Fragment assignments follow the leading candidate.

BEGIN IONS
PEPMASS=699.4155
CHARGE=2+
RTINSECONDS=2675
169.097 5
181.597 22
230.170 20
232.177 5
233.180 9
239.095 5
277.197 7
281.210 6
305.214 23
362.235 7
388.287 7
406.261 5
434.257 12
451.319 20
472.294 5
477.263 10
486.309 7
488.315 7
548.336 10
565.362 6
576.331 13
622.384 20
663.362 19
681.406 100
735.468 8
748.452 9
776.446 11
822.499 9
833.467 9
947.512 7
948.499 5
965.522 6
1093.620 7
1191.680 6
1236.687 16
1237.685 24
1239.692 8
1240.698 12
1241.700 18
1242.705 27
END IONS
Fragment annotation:
tag ion	305.214
y3+	622.384
y1+	451.319
b4+	663.362
b3+	576.331
b5+	776.446
a3+	548.336
b2+	477.263
b6+	833.467
y5+	822.499
a5+	748.452
y4+	735.468
b1+	362.235
b7+	947.512
y2+	565.362
Call: [TMTpro]-GS[Formyl]VSLGNK[TMTpro]
Confidence in the match: 0.90
Mods: a TMTpro tag on the N-terminus, formylation on S2 and a TMTpro tag on K8
Chemical formula: C48[13C]14H106N12[15N]4O19
Calculated mass: 1396.8171 Da
Mass error: -0.5 ppm
Backbone bonds with an ion: 7 of 7
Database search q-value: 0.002
Species: Mus musculus
Neutral mass: 1396.816 Da

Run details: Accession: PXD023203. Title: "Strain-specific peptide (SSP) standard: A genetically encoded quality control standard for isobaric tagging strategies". Biological source: Mus musculus. The sample: material: liver; mixed channels: liver from 8 mouse strains (129S1/SvImJ, A/J, C57BL/6J, CAST/EiJ, NOD/ShiLtJ, NZO/HlLtJ, PWK/PhJ, WSB/EiJ). Protein digestion was performed with trypsin. Fragmentation: HCD; instrument: Orbitrap Eclipse.